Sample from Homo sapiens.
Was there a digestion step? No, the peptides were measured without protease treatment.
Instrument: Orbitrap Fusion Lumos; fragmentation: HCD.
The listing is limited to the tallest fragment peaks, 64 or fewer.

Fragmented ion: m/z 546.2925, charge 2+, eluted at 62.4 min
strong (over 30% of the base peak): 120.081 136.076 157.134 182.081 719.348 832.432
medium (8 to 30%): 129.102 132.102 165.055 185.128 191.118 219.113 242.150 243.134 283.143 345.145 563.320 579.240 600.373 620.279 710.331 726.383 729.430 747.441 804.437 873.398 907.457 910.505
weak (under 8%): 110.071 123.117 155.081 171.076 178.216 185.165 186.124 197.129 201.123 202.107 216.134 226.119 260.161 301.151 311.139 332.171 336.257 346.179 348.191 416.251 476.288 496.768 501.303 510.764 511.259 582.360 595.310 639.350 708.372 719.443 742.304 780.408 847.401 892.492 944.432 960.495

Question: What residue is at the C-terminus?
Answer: Tyrosine, Y.

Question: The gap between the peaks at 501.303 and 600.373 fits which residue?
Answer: Gap: 99.070 | Match: valine (V) | Residue mass: 99.068

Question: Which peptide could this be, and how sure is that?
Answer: {"ALSKTVFYY": 0.99}

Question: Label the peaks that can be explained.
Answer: [(120.08, "immonium F"), (136.08, "immonium Y"), (157.13, "a2+"), (182.08, "y1+"), (185.13, "b2+"), (201.12, "internal-LS"), (216.13, "internal-SK"), (242.15, "b5-H2O++"), (283.14, "internal-FY-CO"), (311.14, "internal-FY"), (345.15, "y2+"), (348.19, "internal-TVF"), (416.25, "internal-SKTV"), (476.29, "internal-KTVF"), (501.30, "b5+"), (511.26, "internal-TVFY"), (582.36, "b6-H2O+"), (600.37, "b6+"), (719.44, "a7+"), (729.43, "b7-H2O+"), (747.44, "b7+"), (892.49, "b8-H2O+"), (907.46, "y7+"), (910.51, "b8+")]

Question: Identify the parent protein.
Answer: Src kinase-associated phosphoprotein 2 (SKAP2, O75563), residues 143 to 151.

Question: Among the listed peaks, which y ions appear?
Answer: y1, y2 and y7.